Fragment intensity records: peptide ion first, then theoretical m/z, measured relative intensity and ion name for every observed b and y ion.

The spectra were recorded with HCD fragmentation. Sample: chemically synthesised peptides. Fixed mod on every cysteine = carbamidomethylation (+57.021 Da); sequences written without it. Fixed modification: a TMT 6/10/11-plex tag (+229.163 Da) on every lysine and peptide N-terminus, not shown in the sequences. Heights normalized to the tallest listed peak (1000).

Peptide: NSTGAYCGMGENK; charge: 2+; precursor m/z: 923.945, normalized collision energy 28
344.213 = 720 [b1]
376.276 = 470 [y1]
431.245 = 620 [b2]
490.319 = 1000 [y2]
532.293 = 690 [b3]
589.314 = 370 [b4]
619.361 = 200 [y3]
660.351 = 860 [b5]
676.383 = 800 [y4]
823.415 = 500 [b6]
864.445 = 650 [y6]
983.445 = 450 [b7]
1024.475 = 870 [y7]
1171.507 = 370 [b9]
1187.539 = 660 [y8]
1258.576 = 370 [y9]
1315.597 = 550 [y10]
1357.571 = 440 [b11]
1416.645 = 500 [y11]
1503.677 = 300 [y12]

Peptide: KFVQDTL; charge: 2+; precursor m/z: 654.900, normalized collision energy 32
233.150 = 20 [y2]
481.315 = 170 [b4++]
538.829 = 1000 [b5++]
587.428 = 40 [b1]
589.353 = 220 [b6++]
734.497 = 20 [b2]
833.565 = 30 [b3]
961.624 = 20 [b4]
1076.651 = 20 [b5]

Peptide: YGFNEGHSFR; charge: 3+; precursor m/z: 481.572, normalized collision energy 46
175.119 = 530 [y1]
273.643 = 90 [y4++]
322.187 = 160 [y2]
393.234 = 510 [b1]
409.219 = 530 [y3]
450.255 = 1000 [b2]
546.278 = 130 [y4]
597.323 = 290 [b3]
603.300 = 150 [y5]
711.366 = 190 [b4]
732.342 = 30 [y6]
840.409 = 40 [b5]

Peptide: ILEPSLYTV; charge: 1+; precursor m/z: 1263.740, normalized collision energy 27
343.254 = 150 [b1]
456.338 = 190 [b2]
585.381 = 1000 [b3]
679.366 = 180 [y6]
682.434 = 40 [b4]
769.466 = 120 [b5]
808.409 = 20 [y7]
882.550 = 300 [b6]
921.493 = 30 [y8]
1045.613 = 310 [b7]
1146.661 = 150 [b8]

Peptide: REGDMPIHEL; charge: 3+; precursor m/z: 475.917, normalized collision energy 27
132.102 = 30 [y1]
261.145 = 40 [y2]
344.185 = 230 [b4++]
398.203 = 100 [y3]
409.705 = 70 [b5++]
458.231 = 130 [b6++]
514.773 = 1000 [b7++]
583.303 = 500 [b8++]
608.340 = 10 [y5]
647.824 = 30 [b9++]
687.362 = 20 [b4]
739.381 = 40 [y6]
818.403 = 10 [b5]
1028.540 = 60 [b7]

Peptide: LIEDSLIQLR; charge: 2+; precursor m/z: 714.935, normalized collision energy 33
175.119 = 550 [y1]
288.203 = 80 [y2]
343.254 = 740 [b1]
416.262 = 80 [y3]
456.338 = 290 [b2]
529.346 = 50 [y4]
585.381 = 200 [b3]
642.430 = 40 [y5]
700.408 = 900 [b4]
729.462 = 1000 [y6]
787.440 = 190 [b5]
844.489 = 170 [y7]
900.524 = 340 [b6]
973.531 = 210 [y8]
1013.608 = 240 [b7]
1086.615 = 330 [y9]
1141.667 = 150 [b8]
1254.751 = 70 [b9]

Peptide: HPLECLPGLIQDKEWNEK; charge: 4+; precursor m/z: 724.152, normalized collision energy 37
184.118 = 12 [b1++]
232.645 = 35 [b2++]
289.187 = 129 [b3++]
353.708 = 447 [b4++]
367.229 = 694 [b1]
376.276 = 200 [y1]
433.723 = 729 [b5++]
464.282 = 47 [b2]
490.265 = 82 [b6++]
505.318 = 106 [y2]
567.302 = 82 [b8++]
577.366 = 153 [b3]
619.361 = 165 [y3]
639.028 = 177 [y12+++]
646.374 = 412 [y6++]
703.888 = 188 [y7++]
706.409 = 329 [b4]
767.917 = 376 [y8++]
805.441 = 106 [y4]
824.459 = 306 [y9++]
866.439 = 271 [b5]
881.001 = 106 [y10++]
909.512 = 188 [y11++]
934.483 = 71 [y5]
958.038 = 1000 [y12++]
979.523 = 177 [b6]
1014.580 = 24 [y13++]
1133.598 = 24 [b8]
1291.741 = 24 [y6]
1534.827 = 12 [y8]

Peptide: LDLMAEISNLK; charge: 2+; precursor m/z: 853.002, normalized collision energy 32
343.254 = 320 [b1]
376.276 = 470 [y1]
458.281 = 1000 [b2]
489.360 = 190 [y2]
571.365 = 400 [b3]
603.403 = 170 [y3]
690.435 = 490 [y4]
702.406 = 420 [b4]
773.443 = 280 [b5]
803.519 = 350 [y5]
902.485 = 530 [b6]
932.561 = 270 [y6]
1003.599 = 430 [y7]
1015.570 = 320 [b7]
1102.602 = 140 [b8]
1134.639 = 340 [y8]
1216.645 = 140 [b9]
1247.723 = 490 [y9]
1329.729 = 180 [b10]
1362.750 = 290 [y10]